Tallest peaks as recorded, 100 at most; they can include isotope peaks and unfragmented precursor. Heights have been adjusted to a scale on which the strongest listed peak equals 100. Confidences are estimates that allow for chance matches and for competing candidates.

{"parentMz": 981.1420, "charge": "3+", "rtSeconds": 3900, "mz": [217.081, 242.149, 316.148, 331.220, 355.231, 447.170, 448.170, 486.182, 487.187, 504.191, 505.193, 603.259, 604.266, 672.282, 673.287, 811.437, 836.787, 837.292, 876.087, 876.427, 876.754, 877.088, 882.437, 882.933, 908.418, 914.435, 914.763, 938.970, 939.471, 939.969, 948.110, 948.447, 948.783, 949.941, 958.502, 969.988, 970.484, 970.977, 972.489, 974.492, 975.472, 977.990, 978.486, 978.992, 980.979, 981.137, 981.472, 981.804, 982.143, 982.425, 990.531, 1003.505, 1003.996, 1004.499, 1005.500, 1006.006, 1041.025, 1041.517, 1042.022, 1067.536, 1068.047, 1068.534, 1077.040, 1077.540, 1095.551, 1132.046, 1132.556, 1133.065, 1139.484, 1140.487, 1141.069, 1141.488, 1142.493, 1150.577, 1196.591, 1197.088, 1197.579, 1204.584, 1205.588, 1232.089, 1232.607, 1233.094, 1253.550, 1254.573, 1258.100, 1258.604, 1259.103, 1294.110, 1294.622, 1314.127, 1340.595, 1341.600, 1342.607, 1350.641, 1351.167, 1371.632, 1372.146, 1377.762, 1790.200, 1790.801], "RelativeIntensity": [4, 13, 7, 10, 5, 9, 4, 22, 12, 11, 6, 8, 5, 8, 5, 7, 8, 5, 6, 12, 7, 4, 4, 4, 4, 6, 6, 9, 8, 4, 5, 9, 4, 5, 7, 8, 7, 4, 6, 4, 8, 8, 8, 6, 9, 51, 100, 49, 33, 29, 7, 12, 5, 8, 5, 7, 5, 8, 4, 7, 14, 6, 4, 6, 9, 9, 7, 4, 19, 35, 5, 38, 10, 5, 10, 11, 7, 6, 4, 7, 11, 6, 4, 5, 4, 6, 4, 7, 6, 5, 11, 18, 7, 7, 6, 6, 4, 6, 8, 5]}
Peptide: VTDYAEEKEIQSSNLETAMSVIGDRR
Posterior probability: 90%
Alternative assignments: none
Modified residues: none
Matched intensity: 43%
Cleavages seen: 11 of 25
Species: Homo sapiens
Observed mass: 2940.404 Da
Stretches of unproven order: Q11-D24
Peak labels: 981.472 precursor³⁺+i, 981.137 precursor³⁺, 981.804 precursor³⁺+2i, 982.143 precursor³⁺+3i, 1068.047 y19²⁺+i, 1003.505 y18²⁺, 876.427 y23³⁺+i, 1197.088 y21²⁺+i, 1196.591 y21²⁺, 331.220 y2, 938.970 y17²⁺, 948.447 y25³⁺+i, 1132.046 y20²⁺, 975.472 precursor-NH3³⁺, 939.471 y17²⁺+i, 1232.089 y22²⁺, 1132.556 y20²⁺+i, 876.754 y23³⁺+2i, 1197.579 y21²⁺+2i, 1067.536 y19²⁺, 316.148 b3, 876.087 y23³⁺, 914.435 y24³⁺, 914.763 y24³⁺+i, 948.110 y25³⁺, 882.437 y16²⁺, 939.969 y17²⁺+2i, 948.783 y25³⁺+2i, 1133.065 y20²⁺+2i, 882.933 y16²⁺+i, 877.088 y23³⁺+3i

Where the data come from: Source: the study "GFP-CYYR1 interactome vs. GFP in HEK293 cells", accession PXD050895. Organism: Homo sapiens. Sample details: strain: HEK293; material: cell lysate; extract: GFP-Trap affinity pull-down. The proteins were cleaved with trypsin. Instrument and fragmentation method: Q Exactive HF-X, HCD.